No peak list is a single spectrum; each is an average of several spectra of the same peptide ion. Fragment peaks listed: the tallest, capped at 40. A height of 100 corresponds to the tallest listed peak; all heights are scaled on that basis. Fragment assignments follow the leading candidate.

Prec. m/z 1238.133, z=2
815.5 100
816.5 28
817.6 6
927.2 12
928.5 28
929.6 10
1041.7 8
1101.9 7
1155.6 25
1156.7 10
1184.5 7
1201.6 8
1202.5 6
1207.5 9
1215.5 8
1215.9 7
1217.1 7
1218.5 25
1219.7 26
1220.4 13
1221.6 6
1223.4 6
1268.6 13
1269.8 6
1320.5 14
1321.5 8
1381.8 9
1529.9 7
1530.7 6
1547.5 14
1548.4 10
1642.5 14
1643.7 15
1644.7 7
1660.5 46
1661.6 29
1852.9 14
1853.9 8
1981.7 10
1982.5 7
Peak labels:
y7+	815.5
y8+ +L	928.5
y9+ +L	1041.7
y10+ +N	1155.6
y11+ +L	1268.6
y12+ +L	1381.8
y17+	1852.9
y17++	927.2
y20++ +FSD	1101.9
b11+	1207.5
b12+ +L	1320.5
b14+ +NL	1547.5
b15+ +L	1660.5
b14-H2O+	1529.9
y7+ 13C	816.5
y8+ 13C	929.6
y10+ 13C	1156.7
b12+ 13C	1321.5
b14+ 13C	1548.4
b15+ 13C	1661.6
y17+ 13C	1853.9
Suggested sequence: SWFSDPSDTALLNLLPMLDALR, probability 0.90
Modified residues: none
Calculated monoisotopic mass: 2474.2515 Da
Share of listed intensity explained: 68%
Cleavages seen: 8 of 21
From protein: CTD nuclear envelope phosphatase 1 (Ctdnep1, Q3B7T6)
Position in protein: 204-225
Taxon: Rattus norvegicus

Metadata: This one is from Rattus norvegicus. The experiment used CID for fragmentation. Expect fragment mass errors of up to 0.5 m/z.